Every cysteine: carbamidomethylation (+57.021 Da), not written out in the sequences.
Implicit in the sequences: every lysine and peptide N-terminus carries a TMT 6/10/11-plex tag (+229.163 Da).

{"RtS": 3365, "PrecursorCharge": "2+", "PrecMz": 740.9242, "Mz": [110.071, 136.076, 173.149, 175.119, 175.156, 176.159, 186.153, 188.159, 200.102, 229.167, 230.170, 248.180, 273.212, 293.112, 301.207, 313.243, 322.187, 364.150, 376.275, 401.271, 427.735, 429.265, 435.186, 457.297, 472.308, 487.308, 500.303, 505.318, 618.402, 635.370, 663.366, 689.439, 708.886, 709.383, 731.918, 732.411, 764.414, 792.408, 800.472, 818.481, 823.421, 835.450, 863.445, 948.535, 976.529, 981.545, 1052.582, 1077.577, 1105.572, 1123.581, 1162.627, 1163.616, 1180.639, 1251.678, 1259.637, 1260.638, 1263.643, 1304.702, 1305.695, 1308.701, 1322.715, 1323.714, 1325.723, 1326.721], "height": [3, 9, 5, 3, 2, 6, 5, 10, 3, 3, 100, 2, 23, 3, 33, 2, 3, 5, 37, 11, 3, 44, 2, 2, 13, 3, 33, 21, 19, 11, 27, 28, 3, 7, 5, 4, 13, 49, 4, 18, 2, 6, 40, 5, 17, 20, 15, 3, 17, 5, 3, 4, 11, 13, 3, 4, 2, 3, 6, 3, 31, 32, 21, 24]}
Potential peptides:
1. AQAYEALEK (very high)
PTMs: only the fixed ones | Elemental formula: C61[13C]8H111N13[15N]2O20 | Error: -0.0 ppm | Explained intensity: 76% | Precursor neutral mass: 1479.834 Da | Order not fixed by the main ion series: none
Labelled peaks: tag ion (230.17) | b5 (792.41) | b2 (429.27) | b6 (863.45) | y1 (376.28) | b3 (500.30) | b1 (301.21) | y4 (689.44) | b4 (663.37) | a1 (273.21) | y2 (505.32) | y6 (981.55) | y3 (618.40) | y5 (818.48) | b7 (976.53) | b8 (1105.57) | y7 (1052.58) | a3 (472.31) | a5 (764.41) | a4 (635.37) | y8 (1180.64) | a2 (401.27) | immonium Y (136.08) | a6 (835.45) | int(AYE) (364.15) | a7 (948.54) | precursor-H2O++ (731.92) | precursor-NH3++ (732.41) | y8-NH3 (1163.62) | y5-H2O (800.47) | int(QA) (200.10) | int(YE) (293.11) | y2-H2O (487.31) | a8 (1077.58) | y8-H2O (1162.63) | int(AYEA) (435.19)

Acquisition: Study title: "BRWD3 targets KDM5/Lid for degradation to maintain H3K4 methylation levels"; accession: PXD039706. Species of origin: Drosophila melanogaster. The proteins had been digested by trypsin. MS2 spectra: HCD, acquired on Orbitrap Fusion.